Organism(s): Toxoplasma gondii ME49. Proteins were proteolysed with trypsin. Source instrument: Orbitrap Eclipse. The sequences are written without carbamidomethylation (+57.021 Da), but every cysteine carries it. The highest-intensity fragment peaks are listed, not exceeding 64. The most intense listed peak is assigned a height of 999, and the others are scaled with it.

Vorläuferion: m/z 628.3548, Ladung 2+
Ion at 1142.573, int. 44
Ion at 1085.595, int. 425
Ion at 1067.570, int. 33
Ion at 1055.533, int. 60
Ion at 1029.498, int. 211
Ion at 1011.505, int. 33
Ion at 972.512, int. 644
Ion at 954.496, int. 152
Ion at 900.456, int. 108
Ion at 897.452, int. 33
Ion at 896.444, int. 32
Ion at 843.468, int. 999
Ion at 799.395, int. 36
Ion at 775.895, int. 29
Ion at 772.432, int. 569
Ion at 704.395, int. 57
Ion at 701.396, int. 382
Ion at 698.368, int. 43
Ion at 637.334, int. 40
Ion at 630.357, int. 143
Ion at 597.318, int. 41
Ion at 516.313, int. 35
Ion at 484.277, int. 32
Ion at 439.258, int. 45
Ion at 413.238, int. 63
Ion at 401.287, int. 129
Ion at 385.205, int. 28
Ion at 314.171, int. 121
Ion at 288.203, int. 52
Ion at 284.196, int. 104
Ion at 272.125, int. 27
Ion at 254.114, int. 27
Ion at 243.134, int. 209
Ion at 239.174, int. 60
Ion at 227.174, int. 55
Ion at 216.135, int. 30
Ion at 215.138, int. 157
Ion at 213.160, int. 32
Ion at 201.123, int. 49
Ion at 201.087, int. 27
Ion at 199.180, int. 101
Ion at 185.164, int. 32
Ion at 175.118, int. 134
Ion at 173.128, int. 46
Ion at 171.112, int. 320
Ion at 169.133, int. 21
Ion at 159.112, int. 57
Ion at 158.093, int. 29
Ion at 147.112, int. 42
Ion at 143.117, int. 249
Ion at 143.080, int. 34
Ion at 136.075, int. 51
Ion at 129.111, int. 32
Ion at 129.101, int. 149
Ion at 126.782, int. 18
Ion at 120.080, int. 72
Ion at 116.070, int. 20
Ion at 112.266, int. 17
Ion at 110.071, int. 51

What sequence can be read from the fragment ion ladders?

The precursor sits at m/z 628.3548 with charge 2+, so the neutral mass is 1254.695 Da.

Reading from the C-terminal end, the y series starts at water plus a proton (19.018):
y1 175.118: +156.100 = R
y2 288.203: +113.085 = L/I
y3 401.287: +113.084 = L/I
y4 516.313: +115.026 = D
y5 630.357: +114.044 = N
y6 701.396: +71.039 = A
y7 772.432: +71.036 = A
y8 843.468: +71.036 = A
y9 972.512: +129.044 = E
y10 1085.595: +113.083 = L/I
Last y ion to whole peptide (MH+): 170.11 = maybe A + V, or G + L/I; order not shown

b-ion series, N-terminus onward, starting at 1.007 (a proton):
b2 171.112: +170.105 = maybe A + V, or G + L/I; order not shown
b3 284.196: +113.084 = L/I
b4 413.238: +129.042 = E
b5 484.277: +71.039 = A

Putting the steps together: <170.105>LEAAANDLLR. This is not a full sequence. Mass does not tell L from I, so L stands for either.

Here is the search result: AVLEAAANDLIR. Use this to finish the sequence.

- AV: calculated 170.106, observed 170.105
Its calculated mass is 1254.693 Da, and the precursor gives 1254.695.

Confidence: 0.99
Assigned peaks: 143.080 [internal-AA] | 143.117 [a2] | 158.093 [y1-NH3] | 171.112 [b2] | 175.118 [y1] | 185.164 [internal-VL-CO] | 199.180 [internal-LI-CO] | 201.087 [internal-EA] | 213.160 [internal-VL] | 215.138 [internal-LE-CO] | 227.174 [internal-LI] | 243.134 [internal-LE] | 254.114 [internal-EAA-H2O] | 272.125 [internal-EAA] | 284.196 [b3] | 288.203 [y2] | 314.171 [internal-LEA] | 385.205 [internal-LEAA] | 401.287 [y3] | 413.238 [b4] | 484.277 [b5] | 516.313 [y4] | 630.357 [y5] | 701.396 [y6] | 772.432 [y7] | 843.468 [y8] | 954.496 [y9-H2O] | 972.512 [y9] | 1085.595 [y10]